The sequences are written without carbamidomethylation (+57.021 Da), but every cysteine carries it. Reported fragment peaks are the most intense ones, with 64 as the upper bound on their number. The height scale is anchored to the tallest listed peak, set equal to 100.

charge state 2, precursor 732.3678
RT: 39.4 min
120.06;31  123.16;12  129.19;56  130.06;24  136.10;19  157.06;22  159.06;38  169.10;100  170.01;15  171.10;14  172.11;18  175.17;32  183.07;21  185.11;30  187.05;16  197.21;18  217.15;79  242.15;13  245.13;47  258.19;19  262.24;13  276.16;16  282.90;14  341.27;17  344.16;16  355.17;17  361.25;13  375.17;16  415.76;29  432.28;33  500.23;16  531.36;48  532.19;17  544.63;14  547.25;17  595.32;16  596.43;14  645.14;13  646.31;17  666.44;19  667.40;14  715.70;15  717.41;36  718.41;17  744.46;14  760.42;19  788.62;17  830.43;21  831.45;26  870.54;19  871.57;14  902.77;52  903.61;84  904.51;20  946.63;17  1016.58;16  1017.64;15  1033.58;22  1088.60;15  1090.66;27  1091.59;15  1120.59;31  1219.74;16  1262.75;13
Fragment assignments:
* 262.24 = y2
* 375.17 = y3
* 547.25 = y5
* 646.31 = y6
* 760.42 = y7
* 946.63 = y8
* 1033.58 = y9
* 1120.59 = y10
* 1219.74 = y11
* 245.13 = b2
* 344.16 = b3
* 129.19 = y1-H2O
* 1016.58 = y9-NH3
* 500.23 = b5-H2O
* 217.15 = a2
* 159.06 = imm(W)
Best match: MLVSSWNVGDIDK [0.90]
Formula: C64H102N16O21S | Calculated monoisotopic mass: 1462.7126 Da | Explained intensity: 28% | Backbone bonds with an ion: 9 of 12 | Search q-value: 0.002 | Protein match: Thymidylate synthase (thyA, P57515) | Residues: 128-140 | Residues the ladder does not order: M1-L2, G9-D10, D12-K13

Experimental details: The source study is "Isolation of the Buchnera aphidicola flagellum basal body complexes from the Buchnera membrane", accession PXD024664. Material from Buchnera aphidicola str. APS (Acyrthosiphon pisum) was analysed. Buchnera cells isolated from pea aphids, lysed (lysozyme, EDTA, Triton, DNase), pH 10, 5000g spins, 30,000g pellet in TET buffer; SDS-PAGE bands excised; C18 nanoLC-MS/MS on Orbitrap Fusion, HCD; SEQUEST/Proteome Discoverer. Conditions of this sample: strain: APS (symbiont of Acyrthosiphon pisum); material: Buchnera cells isolated from pea aphids; host: Acyrthosiphon pisum line LSR1, 4th instar. The peptides come from proteins digested with trypsin. Measurements were performed with Orbitrap Fusion as the instrument. Fragment tolerance: 0.5 m/z.